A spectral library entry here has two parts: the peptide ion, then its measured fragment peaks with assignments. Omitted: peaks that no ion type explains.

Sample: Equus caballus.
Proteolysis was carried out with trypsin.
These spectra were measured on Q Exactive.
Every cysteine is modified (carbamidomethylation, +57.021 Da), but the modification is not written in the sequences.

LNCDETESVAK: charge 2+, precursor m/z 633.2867
mz=129.10 height=76 id=y1-H2O
mz=130.09 height=39 id=y1-NH3
mz=133.04 height=67 id=immonium C(cam)
mz=147.11 height=74 id=y1
mz=200.14 height=44 id=a2
mz=211.11 height=44 id=b2-NH3
mz=218.15 height=100 id=y2
mz=228.13 height=65 id=b2
mz=275.08 height=13 id=internal NC
mz=276.06 height=29 id=internal CD
mz=317.22 height=24 id=y3
mz=404.25 height=61 id=y4
mz=533.29 height=29 id=y5
mz=763.38 height=24 id=y7
mz=878.41 height=29 id=y8
mz=1038.43 height=35 id=y9
P(correct): 99%